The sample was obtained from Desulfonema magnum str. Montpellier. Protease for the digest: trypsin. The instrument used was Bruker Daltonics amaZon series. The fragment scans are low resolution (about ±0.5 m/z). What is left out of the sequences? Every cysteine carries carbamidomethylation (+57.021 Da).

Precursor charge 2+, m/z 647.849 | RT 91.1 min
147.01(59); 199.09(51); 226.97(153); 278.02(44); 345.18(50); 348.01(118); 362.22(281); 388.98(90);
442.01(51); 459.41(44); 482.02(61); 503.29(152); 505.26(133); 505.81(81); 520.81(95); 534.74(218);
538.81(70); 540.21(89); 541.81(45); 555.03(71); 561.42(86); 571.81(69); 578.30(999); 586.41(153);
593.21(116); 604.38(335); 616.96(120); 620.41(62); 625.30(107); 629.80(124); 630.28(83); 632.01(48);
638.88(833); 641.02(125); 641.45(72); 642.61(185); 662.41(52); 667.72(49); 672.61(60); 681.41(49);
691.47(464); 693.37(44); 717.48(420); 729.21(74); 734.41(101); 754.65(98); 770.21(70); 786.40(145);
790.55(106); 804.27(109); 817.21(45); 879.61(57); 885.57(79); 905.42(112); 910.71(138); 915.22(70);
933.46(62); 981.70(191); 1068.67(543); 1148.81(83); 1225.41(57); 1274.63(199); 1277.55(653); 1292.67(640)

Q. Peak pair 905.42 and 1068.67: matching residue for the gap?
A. Delta = 163.25; match: tyrosine (Y) (residue mass 163.06).

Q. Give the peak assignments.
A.
147.01  y1 +K
362.22  y3 +NT
578.30  y5 +SE
691.47  y6 +I
790.55  y7 +V
905.42  y8 +D
1068.67  y9 +Y
534.74  y9++
505.26  b4
604.38  b5 +V
717.48  b6 +I
933.46  b8 +SE
345.18  y3-NH3
586.41  b5-H2O
786.40  b7-H2O
199.09  a2
638.88  p-H2O++

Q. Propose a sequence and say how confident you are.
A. ILYDVISENTK, 99%

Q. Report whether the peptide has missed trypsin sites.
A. No.

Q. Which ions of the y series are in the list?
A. y1, y3, y5, y6, y7, y8 and y9.